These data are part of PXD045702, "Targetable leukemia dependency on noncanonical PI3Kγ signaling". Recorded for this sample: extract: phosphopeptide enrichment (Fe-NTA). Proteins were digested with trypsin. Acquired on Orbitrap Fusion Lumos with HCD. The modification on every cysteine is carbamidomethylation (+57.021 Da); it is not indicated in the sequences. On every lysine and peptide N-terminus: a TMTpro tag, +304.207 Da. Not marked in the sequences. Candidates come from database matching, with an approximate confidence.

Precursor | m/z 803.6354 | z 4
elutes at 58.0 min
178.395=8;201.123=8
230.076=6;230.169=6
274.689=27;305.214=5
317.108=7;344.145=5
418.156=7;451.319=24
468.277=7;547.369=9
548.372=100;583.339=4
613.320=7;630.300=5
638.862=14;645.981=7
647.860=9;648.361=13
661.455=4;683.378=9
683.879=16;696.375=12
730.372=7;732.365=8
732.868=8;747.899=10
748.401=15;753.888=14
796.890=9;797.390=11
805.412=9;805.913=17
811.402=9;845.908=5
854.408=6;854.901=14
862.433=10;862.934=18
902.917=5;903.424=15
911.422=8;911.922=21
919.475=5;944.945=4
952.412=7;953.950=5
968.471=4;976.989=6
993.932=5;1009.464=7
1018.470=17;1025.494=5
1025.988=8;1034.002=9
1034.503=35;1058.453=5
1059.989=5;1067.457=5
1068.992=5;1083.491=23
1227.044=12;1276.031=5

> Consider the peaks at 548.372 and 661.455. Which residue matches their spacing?
The separation is 113.083, consistent with leucine or isoleucine (L/I) at residue mass 113.084.

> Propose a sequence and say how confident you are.
1. YFDNKDDDS(+79.97)DTETSNDLPK, probability 0.98

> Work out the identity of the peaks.
mz,ion
230.076,int(DN)
274.689,y2(2+)
305.214,whole tag
317.108,int(SND)
418.156,int(TSND)
451.319,y1
468.277,b1
548.372,y2
638.862,b5(2+)
661.455,y3
696.375,b6(2+)
730.372,b3
753.888,b7(2+)
811.402,b8(2+)
845.908,b9-H3PO4(2+)
903.424,b10-H3PO4(2+)
952.412,b10(2+)
953.950,b11-H3PO4(2+)
993.932,b11-H2O(2+)
1018.470,b12-H3PO4(2+)
1058.453,b12-H2O(2+)
1067.457,b12(2+)
1068.992,b13-H3PO4(2+)
1227.044,b16-H3PO4(2+)
1276.031,b16(2+)

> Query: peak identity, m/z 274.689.
Identity of m/z 274.689: y2(2+) - the last 2 residues (PK), charge 2+.